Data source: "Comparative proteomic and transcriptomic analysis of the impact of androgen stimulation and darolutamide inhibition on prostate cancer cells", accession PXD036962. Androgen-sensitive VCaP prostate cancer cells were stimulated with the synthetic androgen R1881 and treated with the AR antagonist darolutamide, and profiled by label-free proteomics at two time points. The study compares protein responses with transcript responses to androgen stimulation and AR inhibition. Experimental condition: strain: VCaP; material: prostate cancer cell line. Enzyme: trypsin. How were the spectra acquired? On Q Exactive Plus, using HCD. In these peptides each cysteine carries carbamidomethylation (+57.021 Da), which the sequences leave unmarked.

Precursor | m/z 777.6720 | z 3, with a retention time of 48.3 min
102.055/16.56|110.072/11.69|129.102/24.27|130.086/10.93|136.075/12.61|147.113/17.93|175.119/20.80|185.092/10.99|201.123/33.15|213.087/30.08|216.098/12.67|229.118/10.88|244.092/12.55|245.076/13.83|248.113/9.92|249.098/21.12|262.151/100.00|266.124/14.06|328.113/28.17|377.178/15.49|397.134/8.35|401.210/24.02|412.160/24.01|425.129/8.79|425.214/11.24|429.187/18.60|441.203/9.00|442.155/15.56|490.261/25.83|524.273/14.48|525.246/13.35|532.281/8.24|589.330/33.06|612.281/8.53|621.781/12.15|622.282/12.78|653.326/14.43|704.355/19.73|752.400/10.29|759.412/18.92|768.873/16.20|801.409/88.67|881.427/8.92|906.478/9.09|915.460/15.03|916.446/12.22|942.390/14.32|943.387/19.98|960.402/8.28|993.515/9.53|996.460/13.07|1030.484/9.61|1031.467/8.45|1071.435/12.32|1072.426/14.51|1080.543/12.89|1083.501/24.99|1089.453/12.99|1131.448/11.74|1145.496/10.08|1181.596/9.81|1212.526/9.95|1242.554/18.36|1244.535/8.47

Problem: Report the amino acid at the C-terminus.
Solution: Arginine, written R.

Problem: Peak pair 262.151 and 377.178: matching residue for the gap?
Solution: With a residue mass of 115.027, aspartate (D) matches the gap of 115.027.

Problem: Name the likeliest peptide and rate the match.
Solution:
#1 QHYLSSEDEPDDNPDVLDSR - secure

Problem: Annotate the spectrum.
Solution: 175.119 = y1, 262.151 = y2, 377.178 = y3, 490.261 = y4, 589.330 = y5, 704.355 = y6, 801.409 = y7, 401.210 = y7++, 915.460 = y8, 1030.484 = y9, 1145.496 = y10, 1242.554 = y11, 621.781 = y11++, 266.124 = b2, 429.187 = b3, 960.402 = b8, 1089.453 = b9, 248.113 = b2-H2O, 249.098 = b2-NH3, 412.160 = b3-NH3, 525.246 = b4-NH3, 612.281 = b5-NH3, 942.390 = b8-H2O, 943.387 = b8-NH3, 1071.435 = b9-H2O, 1072.426 = b9-NH3, 185.092 = int. PD-CO, 201.123 = int. LS, 213.087 = int. PD, 229.118 = int. LD, 245.076 = int. ED, 328.113 = int. PDD, 442.155 = int. PDDN, 102.055 = imm E, 110.072 = imm H, 136.075 = imm Y, 622.282 = y11++ isotope
Probably co-isolated: QSSATSSFGGLGGGSVR [z=2] - 216.098 = b2, 532.281 = y6, 759.412 = y9, 906.478 = y10, 993.515 = y11, 1080.543 = y12, 1181.596 = y13